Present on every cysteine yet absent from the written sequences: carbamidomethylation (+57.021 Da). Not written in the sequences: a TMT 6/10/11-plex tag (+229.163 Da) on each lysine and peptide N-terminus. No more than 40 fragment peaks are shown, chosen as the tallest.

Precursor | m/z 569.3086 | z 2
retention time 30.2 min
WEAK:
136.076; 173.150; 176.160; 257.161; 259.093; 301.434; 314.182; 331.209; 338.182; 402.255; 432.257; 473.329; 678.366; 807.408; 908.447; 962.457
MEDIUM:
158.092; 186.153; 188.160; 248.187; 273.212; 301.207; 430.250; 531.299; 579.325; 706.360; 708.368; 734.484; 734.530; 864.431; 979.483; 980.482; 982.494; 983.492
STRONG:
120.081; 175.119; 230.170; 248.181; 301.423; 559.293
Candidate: AEEFTGVR (confidence 99%)
Modified residues: only the fixed ones
Chemical formula: C47[13C]4H81N12[15N]O16
Calculated monoisotopic mass: 1136.6029 Da
Error: -0.2 ppm
Matched intensity: 61%
Bond coverage: 7 of 7
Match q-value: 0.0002
Protein: Nucleolar pre-ribosomal-associated protein 1 (Urb1, Q571H0)
Protein positions: 27-34
Species: Mus musculus
Order taken from the database: none
Peak assignments:
imm F 120.081
y1-17 158.092
y1 175.119
whole tag 230.170
y2-17 257.161
int. EE 259.093
a1 273.212
b1 301.207
y3-17 314.182
y3 331.209
a2 402.255
b2 430.250
y4 432.257
a3 531.299
b3 559.293
y5 579.325
a4 678.366
b4 706.360
y6 708.368
b5 807.408
b6 864.431

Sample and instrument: The sample was sourced from Mus musculus. Cleavage enzyme: trypsin. Spectra were acquired by HCD fragmentation; the instrument was Q Exactive HF.